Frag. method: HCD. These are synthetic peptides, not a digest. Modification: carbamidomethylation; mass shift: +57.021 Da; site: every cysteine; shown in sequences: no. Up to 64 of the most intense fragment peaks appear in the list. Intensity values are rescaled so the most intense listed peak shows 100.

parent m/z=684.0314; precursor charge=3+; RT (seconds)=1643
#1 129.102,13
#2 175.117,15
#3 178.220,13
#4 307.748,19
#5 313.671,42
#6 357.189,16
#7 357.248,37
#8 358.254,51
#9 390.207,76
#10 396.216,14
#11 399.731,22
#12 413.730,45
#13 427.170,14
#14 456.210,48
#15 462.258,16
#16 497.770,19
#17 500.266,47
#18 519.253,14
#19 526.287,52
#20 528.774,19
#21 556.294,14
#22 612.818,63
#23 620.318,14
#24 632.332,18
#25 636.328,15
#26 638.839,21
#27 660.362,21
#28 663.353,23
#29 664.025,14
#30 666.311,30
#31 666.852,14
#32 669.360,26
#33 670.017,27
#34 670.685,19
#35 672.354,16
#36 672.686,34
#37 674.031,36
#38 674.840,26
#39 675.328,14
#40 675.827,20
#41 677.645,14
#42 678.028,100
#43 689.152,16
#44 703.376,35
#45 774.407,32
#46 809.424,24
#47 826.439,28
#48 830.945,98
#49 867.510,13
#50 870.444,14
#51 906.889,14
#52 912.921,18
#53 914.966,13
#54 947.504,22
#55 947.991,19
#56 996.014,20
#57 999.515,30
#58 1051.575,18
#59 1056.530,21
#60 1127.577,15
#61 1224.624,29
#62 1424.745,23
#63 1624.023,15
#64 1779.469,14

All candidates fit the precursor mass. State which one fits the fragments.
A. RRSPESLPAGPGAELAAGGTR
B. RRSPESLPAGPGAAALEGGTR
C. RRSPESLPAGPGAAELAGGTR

B.

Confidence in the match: 0.99
Assigned peaks:
* 175.117 = y1
* 313.671 = b5^2
* 357.189 = b6^2
* 390.207 = y4
* 413.730 = b7^2
* 462.258 = b8^2
* 497.770 = b9^2
* 500.266 = y11^2
* 519.253 = y5
* 526.287 = b10^2
* 528.774 = y12^2
* 612.818 = y14^2
* 632.332 = y6
* 638.839 = b13^2
* 660.362 = y15-18^2
* 669.360 = y15^2
* 678.028 = precursor-18^3
* 703.376 = y7
* 774.407 = y8
* 809.424 = b7-17
* 826.439 = b7
* 830.945 = b17^2
* 947.504 = y20^2
* 999.515 = y11
* 1051.575 = b10
* 1056.530 = y12
* 1127.577 = y13
* 1224.624 = y14
* 1424.745 = y16